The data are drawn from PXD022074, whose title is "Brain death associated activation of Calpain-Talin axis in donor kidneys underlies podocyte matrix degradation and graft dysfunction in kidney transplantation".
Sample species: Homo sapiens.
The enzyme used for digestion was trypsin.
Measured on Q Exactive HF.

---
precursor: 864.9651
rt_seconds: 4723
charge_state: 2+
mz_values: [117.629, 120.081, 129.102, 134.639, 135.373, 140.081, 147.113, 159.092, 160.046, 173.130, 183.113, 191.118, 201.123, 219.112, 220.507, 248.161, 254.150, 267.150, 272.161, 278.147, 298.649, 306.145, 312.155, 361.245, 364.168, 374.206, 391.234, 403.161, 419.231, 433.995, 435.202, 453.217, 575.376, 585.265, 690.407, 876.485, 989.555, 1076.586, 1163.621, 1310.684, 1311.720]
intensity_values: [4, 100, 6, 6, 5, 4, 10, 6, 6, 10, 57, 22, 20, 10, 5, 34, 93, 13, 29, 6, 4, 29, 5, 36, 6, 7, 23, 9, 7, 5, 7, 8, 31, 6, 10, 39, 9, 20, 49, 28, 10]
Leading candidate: ISAFFSSIWDTILTK
Posterior probability: 0.99
Also possible: none
Mods: none | Monoisotopic mass: 1727.9134 Da | Precursor error: +1.3 ppm | Share of listed intensity explained: 87% | Bond coverage: 12 of 14 | Protein: Uncharacterized protein KIAA0040 (KIAA0040, Q15053) | Taxon: Homo sapiens | Precursor neutral mass: 1727.916 Da | Stretches of unproven order: I1-S2, T11-I12
Assigned peaks:
147.113: y1
248.161: y2
361.245: y3
575.376: y5
690.407: y6
876.485: y7
989.555: y8
1076.586: y9
1163.621: y10
1310.684: y11
201.123: b2
272.161: b3
419.231: b4
129.102: y1-H2O
183.113: b2-H2O
254.150: b3-H2O
173.130: a2
391.234: a4
191.118: internal-AF-CO
219.112: internal-AF
306.145: internal-SAF
403.161: internal-WDT
453.217: internal-SAFF
120.081: Imm-F
159.092: Imm-W